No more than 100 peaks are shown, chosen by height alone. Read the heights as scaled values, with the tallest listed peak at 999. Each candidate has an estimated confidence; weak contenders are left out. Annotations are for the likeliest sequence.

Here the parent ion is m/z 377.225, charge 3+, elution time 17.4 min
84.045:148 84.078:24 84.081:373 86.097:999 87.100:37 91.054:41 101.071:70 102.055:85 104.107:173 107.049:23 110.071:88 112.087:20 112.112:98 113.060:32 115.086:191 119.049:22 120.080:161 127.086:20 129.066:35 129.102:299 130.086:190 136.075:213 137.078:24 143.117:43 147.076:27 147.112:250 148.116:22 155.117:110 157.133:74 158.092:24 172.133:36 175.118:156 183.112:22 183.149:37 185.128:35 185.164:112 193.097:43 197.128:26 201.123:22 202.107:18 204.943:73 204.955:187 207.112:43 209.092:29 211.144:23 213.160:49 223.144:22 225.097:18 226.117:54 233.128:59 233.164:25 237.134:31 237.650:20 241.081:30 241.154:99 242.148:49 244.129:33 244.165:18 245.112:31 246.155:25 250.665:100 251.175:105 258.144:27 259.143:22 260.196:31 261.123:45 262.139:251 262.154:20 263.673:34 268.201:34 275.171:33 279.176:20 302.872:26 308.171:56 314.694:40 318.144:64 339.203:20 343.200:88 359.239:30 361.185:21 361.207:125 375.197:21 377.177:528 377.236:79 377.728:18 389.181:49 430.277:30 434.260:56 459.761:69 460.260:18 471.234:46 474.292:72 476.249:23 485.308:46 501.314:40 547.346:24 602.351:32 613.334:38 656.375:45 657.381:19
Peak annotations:
- y1 +K, 147.112
- y2 +D, 262.139
- y3 +V, 361.207
- y4 +L, 474.292
- y4++, 237.650
- y6 +GA, 602.351
- b2 +(+26)-LK, 268.201
- b6, 656.375
- y1-H2O, 129.102
- y1-NH3, 130.086
- y2-H2O, 244.129
- y2-NH3, 245.112
- y3-H2O, 343.200
- b2-NH3, 251.175
- a1, 112.112
- int. GAL, 242.148
- int. PYG, 318.144
- int. PYGA, 389.181
- imm K-NH3, 84.081
- imm L/I, 86.097
- imm Y, 136.075
- imm L/I isotope, 87.100
- imm Y isotope, 137.078
- y1 isotope, 148.116
- b6 isotope, 657.381
Possible sequences: {"(+26)-LKPYGALVDK": "probable, 85%"}
Modified residues: an acetaldehyde adduct on the N-terminus
Calculated mass: 1128.6543 Da
Matched intensity: 45%
Bonds covered: 6 of 9
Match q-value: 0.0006
Protein's organism: Mus musculus
Measured neutral mass: 1128.653 Da

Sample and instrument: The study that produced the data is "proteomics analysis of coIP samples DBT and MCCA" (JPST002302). The sample analysed here came from Mus musculus. Conditions of this sample: genotype: wild type; treatment: anti-MCCA antibody pull-down. Digestion protease: trypsin. Instrument: Q Exactive (fragmentation by HCD).